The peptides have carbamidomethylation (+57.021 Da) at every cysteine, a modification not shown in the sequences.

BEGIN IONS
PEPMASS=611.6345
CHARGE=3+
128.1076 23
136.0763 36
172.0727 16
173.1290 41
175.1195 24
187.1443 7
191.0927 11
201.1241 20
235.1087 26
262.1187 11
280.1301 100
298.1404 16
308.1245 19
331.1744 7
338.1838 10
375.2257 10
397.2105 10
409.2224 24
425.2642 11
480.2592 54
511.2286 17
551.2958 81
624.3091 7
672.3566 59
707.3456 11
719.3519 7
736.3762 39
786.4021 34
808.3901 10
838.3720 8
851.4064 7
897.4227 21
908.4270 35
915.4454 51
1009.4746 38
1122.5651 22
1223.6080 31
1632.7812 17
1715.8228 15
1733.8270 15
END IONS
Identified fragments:
mz,ion
551.2958,y5
480.2592,y4
173.1290,a2
736.3762,y7
1009.4746,y10
136.0763,imm. Y
908.4270,y9
1223.6080,y12
235.1087,internal AY
175.1195,y1
409.2224,y3
1122.5651,y11
201.1241,b2
1632.7812,y16
1733.8270,y17
1715.8228,y17-H2O
707.3456,y14-H2O(2+)
338.1838,y2
851.4064,y8
719.3519,y7-NH3
Peptide: VTSNAHTLTGDGQAAAYR
Probability correct: 0.99
Modifications: none; Formula: C76H121N25O28; Calculated monoisotopic mass: 1831.8813 Da; Precursor mass error: +0.2 ppm; Protein match: Succinate dehydrogenase flavoprotein subunit (sdhA2, A0ABY3Z053); Position in protein: 211-228; Organism: Streptomyces rimosus; Observed mass: 1831.882 Da; Residues whose order the peaks leave open: S3-H6, G12-Q13

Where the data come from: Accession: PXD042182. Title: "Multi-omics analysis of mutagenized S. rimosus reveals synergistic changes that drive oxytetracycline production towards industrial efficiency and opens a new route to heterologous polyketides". The sample derives from Streptomyces rimosus subsp. rimosus. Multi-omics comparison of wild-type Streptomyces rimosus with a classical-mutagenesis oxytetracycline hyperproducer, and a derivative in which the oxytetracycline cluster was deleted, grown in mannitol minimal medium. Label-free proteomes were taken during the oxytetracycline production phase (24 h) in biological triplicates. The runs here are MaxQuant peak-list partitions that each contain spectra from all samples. Experimental condition: material: cells. The proteins had been digested by trypsin. Spectrometer: Q Exactive HF. Charge deconvolution was applied to those fragments whose charge was readable.